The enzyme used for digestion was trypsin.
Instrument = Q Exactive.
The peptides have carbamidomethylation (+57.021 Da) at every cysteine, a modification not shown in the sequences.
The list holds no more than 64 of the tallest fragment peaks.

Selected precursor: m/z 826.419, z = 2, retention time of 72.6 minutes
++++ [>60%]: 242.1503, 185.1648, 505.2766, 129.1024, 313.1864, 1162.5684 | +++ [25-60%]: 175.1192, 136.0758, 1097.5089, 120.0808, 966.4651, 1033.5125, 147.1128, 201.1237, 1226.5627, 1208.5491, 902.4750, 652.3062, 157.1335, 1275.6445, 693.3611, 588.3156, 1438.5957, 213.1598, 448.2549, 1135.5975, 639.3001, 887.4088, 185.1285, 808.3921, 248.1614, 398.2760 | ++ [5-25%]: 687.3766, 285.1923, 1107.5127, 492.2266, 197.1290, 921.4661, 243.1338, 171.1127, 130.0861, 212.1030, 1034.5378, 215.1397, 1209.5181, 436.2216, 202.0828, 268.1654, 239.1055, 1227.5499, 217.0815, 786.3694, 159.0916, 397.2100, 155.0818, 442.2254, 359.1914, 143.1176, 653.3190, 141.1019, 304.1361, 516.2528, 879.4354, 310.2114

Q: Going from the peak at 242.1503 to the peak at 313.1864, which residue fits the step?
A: It works out to 71.0361, which fits alanine (A) (residue mass 71.0371).

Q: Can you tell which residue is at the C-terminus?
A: The residue is lysine (K).

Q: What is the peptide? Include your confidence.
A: AGLALEMSQVM(ox)GPGFK (prob. 99%)

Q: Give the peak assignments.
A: 147.1128 is y1, 448.2549 is y4, 505.2766 is y5, 652.3062 is y6, 879.4354 is y8, 966.4651 is y9, 1097.5089 is y10, 1226.5627 is y11, 242.1503 is b3, 313.1864 is b4, 129.1024 is y1-H2O, 130.0861 is y1-NH3, 588.3156 is y6-CH4SO, 687.3766 is y7-CH4SO, 902.4750 is y9-CH4SO, 1033.5125 is y10-CH4SO, 1208.5491 is y11-H2O, 1209.5181 is y11-NH3, 1275.6445 is y12-CH4SO, 285.1923 is a4, 212.1030 is int(GPG), 120.0808 is imm(F)